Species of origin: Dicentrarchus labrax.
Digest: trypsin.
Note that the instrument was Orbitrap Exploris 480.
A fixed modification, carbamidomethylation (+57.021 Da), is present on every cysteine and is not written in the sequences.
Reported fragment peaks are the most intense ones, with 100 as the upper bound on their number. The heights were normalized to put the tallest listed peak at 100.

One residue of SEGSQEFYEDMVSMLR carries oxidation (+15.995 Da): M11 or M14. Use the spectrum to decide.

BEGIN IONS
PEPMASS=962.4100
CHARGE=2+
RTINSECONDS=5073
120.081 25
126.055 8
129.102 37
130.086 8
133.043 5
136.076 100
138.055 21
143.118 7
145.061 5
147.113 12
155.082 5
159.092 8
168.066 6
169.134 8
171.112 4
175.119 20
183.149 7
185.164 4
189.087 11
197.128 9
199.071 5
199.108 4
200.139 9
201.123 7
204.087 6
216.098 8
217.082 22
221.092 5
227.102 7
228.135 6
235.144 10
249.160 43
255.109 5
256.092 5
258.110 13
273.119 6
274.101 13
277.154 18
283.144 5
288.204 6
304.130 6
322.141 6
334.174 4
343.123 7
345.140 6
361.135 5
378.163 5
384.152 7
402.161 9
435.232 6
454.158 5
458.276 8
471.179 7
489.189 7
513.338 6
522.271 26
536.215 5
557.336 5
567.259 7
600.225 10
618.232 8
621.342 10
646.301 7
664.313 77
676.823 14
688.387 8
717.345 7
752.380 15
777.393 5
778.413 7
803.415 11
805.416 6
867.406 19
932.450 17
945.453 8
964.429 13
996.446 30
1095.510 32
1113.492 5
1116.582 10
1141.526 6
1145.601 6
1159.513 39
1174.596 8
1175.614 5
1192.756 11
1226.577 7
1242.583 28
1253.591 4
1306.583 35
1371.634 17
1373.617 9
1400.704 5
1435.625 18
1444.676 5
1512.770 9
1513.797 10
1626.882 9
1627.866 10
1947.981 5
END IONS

The site is M14: SEGSQEFYEDMVSM[+15.9949]LR. The site that agrees with y4 at 522.271 and y5 at 621.342 is M14 and not M11.

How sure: secure, 99%
Ions assigned: 175.119 -> y1, 288.204 -> y2, 522.271 -> y4, 621.342 -> y5, 752.380 -> y6, 867.406 -> y7, 996.446 -> y8, 1159.513 -> y9, 1306.583 -> y10, 1435.625 -> y11, 217.082 -> b2, 274.101 -> b3, 361.135 -> b4, 489.189 -> b5, 618.232 -> b6, 458.276 -> y4-CH4SO, 932.450 -> y8-CH4SO, 1095.510 -> y9-CH4SO, 1242.583 -> y10-CH4SO, 199.071 -> b2-H2O, 256.092 -> b3-H2O, 343.123 -> b4-H2O, 471.179 -> b5-H2O, 600.225 -> b6-H2O, 189.087 -> a2, 255.109 -> internal GSQ-H2O, 273.119 -> internal GSQ, 345.140 -> internal SQE, 402.161 -> internal EGSQ, 120.081 -> immonium F, 136.076 -> immonium Y